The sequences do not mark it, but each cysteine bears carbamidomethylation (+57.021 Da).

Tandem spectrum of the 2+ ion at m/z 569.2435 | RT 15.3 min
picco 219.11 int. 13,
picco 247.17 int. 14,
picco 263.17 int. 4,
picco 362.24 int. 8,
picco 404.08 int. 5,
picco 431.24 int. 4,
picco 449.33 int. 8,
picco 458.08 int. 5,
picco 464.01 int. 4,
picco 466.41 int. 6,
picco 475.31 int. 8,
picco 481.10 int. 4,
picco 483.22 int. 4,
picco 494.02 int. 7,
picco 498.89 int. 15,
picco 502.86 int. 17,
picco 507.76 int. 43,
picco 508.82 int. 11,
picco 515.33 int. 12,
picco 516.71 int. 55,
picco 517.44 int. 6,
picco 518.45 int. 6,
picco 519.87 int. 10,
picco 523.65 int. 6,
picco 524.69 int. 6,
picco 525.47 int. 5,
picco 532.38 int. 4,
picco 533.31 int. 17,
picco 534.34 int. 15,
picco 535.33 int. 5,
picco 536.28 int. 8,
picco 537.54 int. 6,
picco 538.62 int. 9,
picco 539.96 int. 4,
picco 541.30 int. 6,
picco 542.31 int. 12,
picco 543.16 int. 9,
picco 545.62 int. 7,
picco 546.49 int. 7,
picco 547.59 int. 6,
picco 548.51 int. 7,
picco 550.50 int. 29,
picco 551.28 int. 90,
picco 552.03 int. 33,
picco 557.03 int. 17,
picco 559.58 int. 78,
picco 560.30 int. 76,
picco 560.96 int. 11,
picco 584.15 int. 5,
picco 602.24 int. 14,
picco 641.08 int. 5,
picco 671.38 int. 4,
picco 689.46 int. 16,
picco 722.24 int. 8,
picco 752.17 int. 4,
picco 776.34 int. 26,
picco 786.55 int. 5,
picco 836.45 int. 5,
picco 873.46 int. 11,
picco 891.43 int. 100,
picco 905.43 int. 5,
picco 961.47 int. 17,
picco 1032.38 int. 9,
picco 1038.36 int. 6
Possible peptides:
* VFDSSSGHGSAS: 0.99
Chemical formula: C46H68N14O20
Calculated monoisotopic mass: 1136.4734 Da
Cleavages seen: 8 of 11
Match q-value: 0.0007
Organism: Verticillium longisporum
Specificity: one end was not made by the enzyme
Stretches of unproven order: G7-S10
Peaks accounted for: a2 (219.11), b2 (247.17), b3 (362.24), b4-H2O (431.24), b4 (449.33), y6 (515.33), b11^2+ (516.71), y11^2+ (519.87), b5 (536.28), p-H2O^2+ (560.30), y7 (602.24), y8-H2O (671.38), y8 (689.46), y9 (776.34), y10-H2O (873.46), y10 (891.43), b10 (961.47), b11 (1032.38)

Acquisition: Species of origin: Verticillium longisporum. The study compares the secreted proteins (exoproteome) of the vascular plant pathogen Verticillium longisporum grown in different media, including non-plant media, pectin-rich simulated xylem medium and xylem sap extracted from Brassica napus. Pre-grown mycelium was shifted into each medium for four days, and supernatant proteins were analysed by gel-based label-free LC-MS/MS. Supernatant proteins precipitated with TCA/acetone, separated by 12% SDS-PAGE, lanes cut into ten slices, in-gel trypsin digestion; C18 PepMap nano-LC with LTQ Velos Pro MS/MS; Proteome Discoverer Sequest/Mascot search, spectral counting. The sample: strain: Vl43; material: culture supernatant (exoproteome); medium: simulated xylem medium; time: 4 days in test medium after 4 days pre-culture. Cleavage enzyme: trypsin. Instrument used: LTQ Orbitrap Velos. Fragmentation used: CID. Fragment tolerance: 0.5 m/z.